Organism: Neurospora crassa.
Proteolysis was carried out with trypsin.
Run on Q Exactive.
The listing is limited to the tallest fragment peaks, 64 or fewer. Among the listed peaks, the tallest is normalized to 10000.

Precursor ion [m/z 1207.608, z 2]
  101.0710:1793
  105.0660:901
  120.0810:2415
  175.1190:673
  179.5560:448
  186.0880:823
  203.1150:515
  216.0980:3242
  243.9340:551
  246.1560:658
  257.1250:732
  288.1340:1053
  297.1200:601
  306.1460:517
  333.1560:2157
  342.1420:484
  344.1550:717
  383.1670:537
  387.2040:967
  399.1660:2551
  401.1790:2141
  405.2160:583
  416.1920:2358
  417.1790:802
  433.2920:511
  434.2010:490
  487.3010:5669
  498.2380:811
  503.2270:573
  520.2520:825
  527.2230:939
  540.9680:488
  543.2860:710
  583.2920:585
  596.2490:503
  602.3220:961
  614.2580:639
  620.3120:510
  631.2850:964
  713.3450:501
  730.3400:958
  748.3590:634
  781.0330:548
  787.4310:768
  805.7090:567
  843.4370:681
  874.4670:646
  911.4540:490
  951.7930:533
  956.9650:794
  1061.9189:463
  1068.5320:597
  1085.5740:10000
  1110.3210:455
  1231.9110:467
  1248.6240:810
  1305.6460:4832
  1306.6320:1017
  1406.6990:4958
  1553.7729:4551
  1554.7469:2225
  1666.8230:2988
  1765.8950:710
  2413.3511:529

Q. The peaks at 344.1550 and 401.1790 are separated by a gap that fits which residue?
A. Observed difference: 57.0240. Matching residue: glycine (G). Residue mass: 57.0215.

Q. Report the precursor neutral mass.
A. 2413.201 Da. Working: subtract the proton mass 1.00728 from the m/z, then multiply by 2.

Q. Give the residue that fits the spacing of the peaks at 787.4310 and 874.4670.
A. That is a gap of 87.0360, so it matches serine (S) (residue mass 87.0320).

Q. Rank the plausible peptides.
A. SQQGFTVLFTGYPNSGKDQIAR (confident)

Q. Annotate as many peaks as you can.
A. immonium Q = 101.07, immonium F = 120.08, y1+ = 175.12, internal QG = 186.09, b2+ = 216.10, y2+ = 246.16, internal QQ = 257.13, internal GFT-H2O = 288.13, internal GFT = 306.15, internal QGF = 333.16, b3+ = 344.16, b4-H2O+ = 383.17, b4+ = 401.18, internal QGFT = 434.20, y4+ = 487.30, y5+ = 602.32, b6-H2O+ = 631.29, b7-H2O+ = 730.34, b7+ = 748.36, y7+ = 787.43, b8-H2O+ = 843.44, y8+ = 874.47, y10-NH3+ = 1068.53, y10+ = 1085.57, y11+ = 1248.62, y12+ = 1305.65, y13+ = 1406.70, y14+ = 1553.77, y15+ = 1666.82, y16+ = 1765.90

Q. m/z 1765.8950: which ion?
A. That's y16+ at m/z 1765.8950, in other words the last 16 residues (VLFTGYPNSGKDQIAR), charge 1+.

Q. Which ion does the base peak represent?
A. The ion y10+ accounts for m/z 1085.5740: the last 10 residues (PNSGKDQIAR), charge 1+.

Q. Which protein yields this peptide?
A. Sulfate adenylyltransferase (cys-11, Q7SE75), residues 393 to 414.

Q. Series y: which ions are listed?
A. y1, y2, y4, y5, y7, y8, y10, y11, y12, y13, y14, y15 and y16.